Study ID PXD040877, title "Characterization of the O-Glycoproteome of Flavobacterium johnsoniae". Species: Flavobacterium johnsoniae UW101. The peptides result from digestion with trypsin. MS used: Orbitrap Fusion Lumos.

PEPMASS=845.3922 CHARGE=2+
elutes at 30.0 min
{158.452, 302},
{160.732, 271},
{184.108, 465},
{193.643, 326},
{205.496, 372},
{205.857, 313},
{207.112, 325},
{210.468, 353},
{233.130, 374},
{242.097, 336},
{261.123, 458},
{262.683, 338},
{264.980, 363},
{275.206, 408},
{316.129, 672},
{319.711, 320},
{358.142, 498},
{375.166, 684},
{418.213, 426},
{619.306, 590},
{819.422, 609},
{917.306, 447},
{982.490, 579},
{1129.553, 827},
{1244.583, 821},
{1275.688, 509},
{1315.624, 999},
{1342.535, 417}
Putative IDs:
- NPYADFYSINDDKK	99%
Mods: none
Chemical formula: C76H108N18O26
Precursor error: +1.0 ppm
Backbone bonds with an ion: 7 of 13
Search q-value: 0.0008
Source protein: T9SS type A sorting domain-containing protein (Fjoh_3108, A5FF99)
Protein positions: 96-109
Observed mass: 1688.770 Da
Order not fixed by the main ion series: N1-Y3, S8-I9, N10-D12
Peak labels: a2 at 184.108; internal-PY-CO at 233.130; internal-PY at 261.123; y2 at 275.206; b3-NH3 at 358.142; b3 at 375.166; y5 at 619.306; y7 at 819.422; y8 at 982.490; y9 at 1129.553; y10 at 1244.583; y11 at 1315.624